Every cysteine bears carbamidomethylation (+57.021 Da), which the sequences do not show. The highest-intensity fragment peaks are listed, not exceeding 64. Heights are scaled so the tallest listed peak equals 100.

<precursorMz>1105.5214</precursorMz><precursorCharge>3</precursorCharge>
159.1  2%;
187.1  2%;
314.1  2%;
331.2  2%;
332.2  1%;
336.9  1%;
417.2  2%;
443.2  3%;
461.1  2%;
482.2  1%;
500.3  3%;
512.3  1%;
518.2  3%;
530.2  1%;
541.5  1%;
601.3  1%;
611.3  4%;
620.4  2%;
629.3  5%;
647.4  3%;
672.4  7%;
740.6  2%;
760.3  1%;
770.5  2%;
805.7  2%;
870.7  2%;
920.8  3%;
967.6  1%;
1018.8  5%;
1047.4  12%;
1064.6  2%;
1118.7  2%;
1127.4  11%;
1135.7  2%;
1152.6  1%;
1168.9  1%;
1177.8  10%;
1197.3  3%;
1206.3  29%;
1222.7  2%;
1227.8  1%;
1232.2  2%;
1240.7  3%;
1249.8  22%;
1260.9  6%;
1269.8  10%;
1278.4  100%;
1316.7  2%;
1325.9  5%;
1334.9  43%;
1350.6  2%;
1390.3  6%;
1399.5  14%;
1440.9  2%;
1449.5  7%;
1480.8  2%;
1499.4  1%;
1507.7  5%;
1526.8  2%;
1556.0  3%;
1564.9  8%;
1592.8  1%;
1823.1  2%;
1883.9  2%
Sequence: SVDDTEIGSGTCGPVTEELQSAFFDLVERR [99%]
Modified residues: only the fixed ones
Elemental formula: C140H220N38O53S
Calculated monoisotopic mass: 3313.5409 Da
Residues the ladder does not order: S1-V2, D4-T5, P14-V15, T16-E17, L19-Q20, S21-D25, L26-E28
Ion assignments:
159.1 a2
314.1 y2-NH3
331.2 y2
443.2 y3-NH3
500.3 b5-H2O
518.2 b5
620.4 y10++
629.3 b6-H2O
647.4 b6
672.4 y5
760.3 b7
805.7 y13++
920.8 y15++
1018.8 y17++
1047.4 y18++
1127.4 y19++
1135.7 y9-NH3
1177.8 y20++
1197.3 y21-H2O++
1206.3 y21++
1240.7 y22-H2O++
1249.8 y22++
1278.4 y23++
1325.9 y24-H2O++
1334.9 y24++
1390.3 y25-H2O++
1399.5 y25++
1440.9 y26-H2O++
1480.8 y12
1507.7 y27++
1564.9 y28++

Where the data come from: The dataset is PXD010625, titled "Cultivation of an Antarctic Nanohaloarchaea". The sample: run type: fraction series; organism: Candidatus Nanohaloarchaeum antarcticus with Halorubrum lacusprofundi (enrichment co-culture); material: cells (whole cell protein extract); extract: SDS-PAGE gel slice, in-gel trypsin digest; fraction: gel slice below 52 kDa. Digestion enzyme: trypsin. Source instrument: Orbitrap Fusion Lumos. Fragment tolerance: 0.5 m/z.